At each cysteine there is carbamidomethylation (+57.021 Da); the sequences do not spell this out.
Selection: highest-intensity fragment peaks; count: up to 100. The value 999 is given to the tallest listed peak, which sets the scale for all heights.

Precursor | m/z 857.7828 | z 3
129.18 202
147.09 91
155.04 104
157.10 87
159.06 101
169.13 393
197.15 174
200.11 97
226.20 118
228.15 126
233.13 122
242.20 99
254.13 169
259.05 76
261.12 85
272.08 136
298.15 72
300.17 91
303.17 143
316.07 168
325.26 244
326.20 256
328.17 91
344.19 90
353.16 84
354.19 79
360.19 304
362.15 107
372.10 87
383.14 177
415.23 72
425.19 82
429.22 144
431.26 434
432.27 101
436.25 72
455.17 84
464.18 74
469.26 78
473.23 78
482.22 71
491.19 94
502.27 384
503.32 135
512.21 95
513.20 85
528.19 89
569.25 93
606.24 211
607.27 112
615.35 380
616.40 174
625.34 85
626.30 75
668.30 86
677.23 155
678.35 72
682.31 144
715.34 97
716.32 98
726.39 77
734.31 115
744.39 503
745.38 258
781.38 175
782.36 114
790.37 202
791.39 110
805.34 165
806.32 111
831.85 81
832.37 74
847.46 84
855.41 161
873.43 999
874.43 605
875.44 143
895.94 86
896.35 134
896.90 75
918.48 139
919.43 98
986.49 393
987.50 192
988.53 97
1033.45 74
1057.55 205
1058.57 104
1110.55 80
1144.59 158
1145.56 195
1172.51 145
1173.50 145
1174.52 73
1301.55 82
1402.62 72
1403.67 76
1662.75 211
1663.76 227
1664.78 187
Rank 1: VGPVEWLKPYTEDAIEELAAGGVK [secure, 99%]
Calculated mass: 2570.3268 Da
Precursor error: -0.1 ppm
Matched intensity: 52%
Taxon: Trichodesmium erythraeum
Order not fixed by the main ion series: V1-G2, P9-Y10, G22-V23
Annotation: 147.09 [y_1], 157.10 [b_2], 159.06 [W immonium], 226.20 [a_3], 228.15 [y_2-H2O], 254.13 [b_3], 303.17 [y_3], 353.16 [b_4], 360.19 [y_4], 431.26 [y_5], 432.27 [y_5 iso1], 455.17 [b_8++], 464.18 [b_5-H2O], 482.22 [b_5], 502.27 [y_6], 503.32 [y_6 iso1], 615.35 [y_7], 616.40 [y_7 iso1], 668.30 [b_6], 726.39 [y_8-H2O], 744.39 [y_8], 745.38 [y_8 iso1], 781.38 [b_7], 782.36 [b_7 iso1], 831.85 [y_16++], 855.41 [y_9-H2O], 873.43 [y_9], 874.43 [y_9 iso1], 895.94 [y_17++], 986.49 [y_10], 987.50 [y_10 iso1], 1057.55 [y_11], 1058.57 [y_11 iso1], 1110.55 [y_20++], 1172.51 [y_12], 1301.55 [y_13], 1402.62 [y_14], 1403.67 [y_14 iso1], 1662.75 [y_16], 1663.76 [y_16 iso1]

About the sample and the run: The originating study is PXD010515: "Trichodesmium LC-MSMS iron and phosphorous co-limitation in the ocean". The sample was sourced from Trichodesmium erythraeum IMS101. Protease used: trypsin. The peptides were measured on Orbitrap Fusion. MS2 resolution: low (0.5 m/z tolerance).